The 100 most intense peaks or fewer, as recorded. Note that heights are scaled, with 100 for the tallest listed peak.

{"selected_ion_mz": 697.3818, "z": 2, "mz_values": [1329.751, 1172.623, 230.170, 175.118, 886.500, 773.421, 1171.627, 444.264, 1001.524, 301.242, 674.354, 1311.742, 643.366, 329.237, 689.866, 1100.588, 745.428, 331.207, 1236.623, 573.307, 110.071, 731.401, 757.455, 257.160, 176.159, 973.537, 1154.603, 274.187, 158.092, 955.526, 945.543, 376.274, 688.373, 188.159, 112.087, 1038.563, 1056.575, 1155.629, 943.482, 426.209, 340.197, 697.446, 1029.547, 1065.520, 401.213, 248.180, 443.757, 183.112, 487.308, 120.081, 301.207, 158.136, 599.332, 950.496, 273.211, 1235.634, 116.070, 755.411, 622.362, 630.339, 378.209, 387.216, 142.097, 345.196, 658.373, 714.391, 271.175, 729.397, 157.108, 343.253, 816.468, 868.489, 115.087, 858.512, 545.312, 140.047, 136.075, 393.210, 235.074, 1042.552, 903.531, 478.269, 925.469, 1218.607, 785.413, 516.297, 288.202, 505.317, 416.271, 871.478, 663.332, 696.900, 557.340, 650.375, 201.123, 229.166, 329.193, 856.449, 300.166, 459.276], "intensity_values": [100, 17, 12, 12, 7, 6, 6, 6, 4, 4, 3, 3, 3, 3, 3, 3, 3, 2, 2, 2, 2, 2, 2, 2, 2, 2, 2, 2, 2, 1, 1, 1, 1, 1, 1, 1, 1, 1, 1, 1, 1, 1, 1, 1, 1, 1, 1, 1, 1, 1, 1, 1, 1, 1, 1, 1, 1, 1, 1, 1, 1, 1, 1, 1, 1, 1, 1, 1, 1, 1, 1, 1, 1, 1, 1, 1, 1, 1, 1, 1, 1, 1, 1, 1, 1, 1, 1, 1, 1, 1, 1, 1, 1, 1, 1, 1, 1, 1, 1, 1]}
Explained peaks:
175.118,y(1)
274.187,y(2)
950.496,y(8)
1065.520,y(9)
329.237,b(1)
444.264,b(2)
573.307,b(3)
674.354,b(4)
773.421,b(5)
886.500,b(6)
973.537,b(7)
157.108,y(1)-H2O
158.092,y(1)-NH3
257.160,y(2)-NH3
557.340,y(5)-CH4SO
757.455,y(7)-CH4SO
1001.524,y(9)-CH4SO
755.411,b(5)-H2O
868.489,b(6)-H2O
955.526,b(7)-H2O
1056.575,b(8)-CH4SO
301.242,a(1)
416.271,a(2)
545.312,a(3)
745.428,a(5)
858.512,a(6)
945.543,a(7)
688.373,parent-H2O++
112.087,Imm-R-NH3
230.170,whole tag
Proposed sequence: [TMT6plex]-VDETVLSM[Oxidation]VR (confident, 99%)
Calculated monoisotopic mass: 1392.7486 Da; Precursor error: +0.4 ppm; Share of listed intensity explained: 31%; Bond coverage: 9 of 9; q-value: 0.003; From protein: Lethal giant larvae homologue 2 domain-containing protein (NEMVEDRAFT_v1g85009, A7RKR7); Measured neutral mass: 1392.749 Da; Order taken from the database: none

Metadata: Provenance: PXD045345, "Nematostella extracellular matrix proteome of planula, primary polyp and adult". The sample is from Nematostella vectensis. Conditions of this sample: material: decellularized mesoglea (extracellular matrix). The peptides come from proteins digested with trypsin. The instrument was Q Exactive.